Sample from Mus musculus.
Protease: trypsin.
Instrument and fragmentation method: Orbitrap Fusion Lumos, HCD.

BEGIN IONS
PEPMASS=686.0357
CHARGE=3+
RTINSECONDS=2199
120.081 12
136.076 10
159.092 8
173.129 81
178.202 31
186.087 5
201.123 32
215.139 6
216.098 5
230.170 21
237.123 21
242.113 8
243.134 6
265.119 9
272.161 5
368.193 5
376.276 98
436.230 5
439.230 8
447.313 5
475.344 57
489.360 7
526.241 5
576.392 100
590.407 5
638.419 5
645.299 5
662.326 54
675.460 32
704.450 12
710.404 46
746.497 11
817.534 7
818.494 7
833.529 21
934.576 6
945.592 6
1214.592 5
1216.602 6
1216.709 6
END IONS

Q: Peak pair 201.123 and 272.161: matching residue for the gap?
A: That is a gap of 71.038, so it matches alanine (A) (residue mass 71.037).

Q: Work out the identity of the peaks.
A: 376.28 = y1 | 475.34 = y2 | 576.39 = y3 | 675.46 = y4 | 746.50 = y5 | 833.53 = y6 | 934.58 = y7 | 201.12 = b2 | 272.16 = b3 | 368.19 = b5-H2O | 439.23 = b6-H2O | 173.13 = a2 | 186.09 = internal AGG | 216.10 = internal NT | 237.12 = internal TY-CO | 265.12 = internal TY | 136.08 = imm. Y | 159.09 = imm. W | 230.17 = tag ion

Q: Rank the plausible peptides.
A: TVAGGAWTYNTTSAVTVK[TMT6plex]
Conf.: firm, 99%

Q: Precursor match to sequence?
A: Calculation gives m/z 686.0353, hence an error of +0.6 ppm.

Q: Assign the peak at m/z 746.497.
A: m/z 746.497 corresponds to y5, i.e. the last 5 residues (AVTVK), charge 1+.